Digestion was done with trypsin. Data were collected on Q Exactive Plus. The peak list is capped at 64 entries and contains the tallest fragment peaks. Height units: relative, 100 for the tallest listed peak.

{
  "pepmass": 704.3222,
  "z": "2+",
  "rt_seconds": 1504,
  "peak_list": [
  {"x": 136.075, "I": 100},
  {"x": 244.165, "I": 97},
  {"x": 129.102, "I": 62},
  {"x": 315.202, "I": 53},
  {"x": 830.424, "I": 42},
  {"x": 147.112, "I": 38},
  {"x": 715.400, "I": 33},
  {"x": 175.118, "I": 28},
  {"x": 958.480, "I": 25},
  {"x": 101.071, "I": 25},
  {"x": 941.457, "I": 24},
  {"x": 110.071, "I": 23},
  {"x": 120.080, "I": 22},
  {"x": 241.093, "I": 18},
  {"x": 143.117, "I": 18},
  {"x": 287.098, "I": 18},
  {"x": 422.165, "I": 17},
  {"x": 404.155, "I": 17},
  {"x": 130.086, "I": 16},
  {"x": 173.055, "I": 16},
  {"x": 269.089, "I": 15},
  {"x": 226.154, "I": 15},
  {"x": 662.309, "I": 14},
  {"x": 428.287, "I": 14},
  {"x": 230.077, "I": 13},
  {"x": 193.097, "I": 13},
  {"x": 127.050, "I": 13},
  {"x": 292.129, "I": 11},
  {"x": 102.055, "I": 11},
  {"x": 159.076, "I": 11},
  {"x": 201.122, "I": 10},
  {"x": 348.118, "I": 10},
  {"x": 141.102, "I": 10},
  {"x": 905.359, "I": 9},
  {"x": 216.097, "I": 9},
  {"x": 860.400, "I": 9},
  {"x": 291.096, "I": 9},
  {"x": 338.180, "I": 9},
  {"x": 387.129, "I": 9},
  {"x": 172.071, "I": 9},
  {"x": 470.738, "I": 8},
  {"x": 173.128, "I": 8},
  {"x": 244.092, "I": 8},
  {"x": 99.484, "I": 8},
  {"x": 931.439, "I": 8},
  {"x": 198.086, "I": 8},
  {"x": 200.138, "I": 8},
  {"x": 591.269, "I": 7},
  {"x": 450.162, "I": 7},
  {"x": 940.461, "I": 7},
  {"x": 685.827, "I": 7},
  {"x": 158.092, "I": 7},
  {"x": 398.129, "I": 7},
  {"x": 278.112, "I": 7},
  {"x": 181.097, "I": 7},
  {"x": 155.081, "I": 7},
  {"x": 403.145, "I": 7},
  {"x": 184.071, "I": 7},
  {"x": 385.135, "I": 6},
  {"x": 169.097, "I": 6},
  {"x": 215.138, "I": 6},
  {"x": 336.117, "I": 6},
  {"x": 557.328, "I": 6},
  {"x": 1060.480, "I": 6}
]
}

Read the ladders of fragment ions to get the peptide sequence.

A precursor at m/z 704.3222 with charge 2+ means a neutral mass of 1406.630 Da.

y ladder, read from the C-terminal end, beginning with water plus a proton (19.018):
y1 147.112: +128.094 = K
y2 244.165: +97.053 = P
y3 315.202: +71.037 = A
y4 428.287: +113.085 = L/I
y5 557.328: +129.041 = E
y7 715.400: +158.072 = a gap, perhaps A + S, or G + T
y8 830.424: +115.024 = D
y9 958.480: +128.056 = Q
What remains between the final y ion and the whole peptide (MH+)? 449.16 = an open gap

The b series goes from the N-terminus, and its starting value is a proton (1.007):
b2 173.055: +172.048 = a gap, perhaps D + G
b3 230.077: +57.022 = G
b4 287.098: +57.021 = G
b5 450.162: +163.064 = Y

That gives (172.048 Da)GGYQD(158.072 Da)ELAPK; these steps do not settle the rest. Each L may be isoleucine.

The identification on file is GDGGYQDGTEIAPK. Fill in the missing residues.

Gap 172.048 -> GD (172.048)
Gap 158.072 -> GT (158.069)
Calculated mass 1406.631 Da; observed 1406.630 Da.

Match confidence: 99%
Peak annotations: immonium Q 101.07; immonium E 102.06; y1-18 129.10; y1-17 130.09; immonium Y 136.08; int AP-28 141.10; y1 147.11; int GT 159.08; int AP 169.10; b2 173.06; int QD-28 216.10; y2-18 226.15; b3 230.08; int QD 244.09; y2 244.17; b4-18 269.09; int GGY 278.11; b4 287.10; int YQ 292.13; y3 315.20; int DGTE 403.15; a5 422.17; y4 428.29; b5 450.16; y9-18(2+) 470.74; y5 557.33; y7 715.40; y8 830.42; y9-17 941.46; y9 958.48